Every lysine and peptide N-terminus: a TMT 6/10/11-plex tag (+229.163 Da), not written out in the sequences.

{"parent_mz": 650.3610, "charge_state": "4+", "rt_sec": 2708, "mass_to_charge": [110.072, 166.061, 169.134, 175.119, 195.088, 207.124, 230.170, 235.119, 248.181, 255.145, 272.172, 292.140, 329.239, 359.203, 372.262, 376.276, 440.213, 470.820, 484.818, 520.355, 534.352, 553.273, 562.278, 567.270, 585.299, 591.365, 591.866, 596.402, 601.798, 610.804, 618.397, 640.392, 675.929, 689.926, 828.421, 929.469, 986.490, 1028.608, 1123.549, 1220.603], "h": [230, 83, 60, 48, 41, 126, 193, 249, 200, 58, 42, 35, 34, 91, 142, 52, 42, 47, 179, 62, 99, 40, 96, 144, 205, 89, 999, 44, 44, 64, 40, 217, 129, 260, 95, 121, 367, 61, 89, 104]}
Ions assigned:
| m/z | ion |
|---|---|
| 175.12 | y(1)+ |
| 272.17 | y(2)+ |
| 359.20 | y(3)+ |
| 585.30 | y(5)+ |
| 828.42 | y(8)+ |
| 929.47 | y(9)+ |
| 986.49 | y(10)+ |
| 1123.55 | y(11)+ |
| 562.28 | y(11)++ |
| 1220.60 | y(12)+ |
| 610.80 | y(12)++ |
| 329.24 | b(1)+ |
| 372.26 | b(3)++ |
| 484.82 | b(5)++ |
| 534.35 | b(6)++ |
| 591.87 | b(7)++ |
| 640.39 | b(8)++ |
| 689.93 | b(9)++ |
| 255.15 | y(2)-NH3+ |
| 553.27 | y(11)-H2O++ |
| 601.80 | y(12)-H2O++ |
| 195.09 | internal HG |
| 207.12 | internal PH-CO |
| 235.12 | internal PH |
| 292.14 | internal PHG |
| 440.21 | internal PQVD |
| 110.07 | H immonium |
| 230.17 | tag ion |
Candidates:
1) VGKPQVDPVPHGTGSVPESPR (confidence 0.99)
Modifications: only the fixed ones
Chemical formula: C109[13C]8H190N30[15N]2O34
Calculated mass: 2597.4331 Da
Matched intensity: 81%
Cleavages seen: 15 of 20
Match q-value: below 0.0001
Measured neutral mass: 2597.415 Da
Order not fixed by the main ion series: G2-K3, P4-Q5, G14-V16, P17-E18

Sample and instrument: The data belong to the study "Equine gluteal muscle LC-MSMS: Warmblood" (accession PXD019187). Material from Equus caballus was analysed. Sample conditions: strain: Warmblood; material: gluteus medius muscle; mixed groups: myofibrillar myopathy and control horses in one TMT10 set; extract: RIPA buffer protein extract, tryptic peptides. The protease here was trypsin. Instrument of acquisition: Q Exactive HF.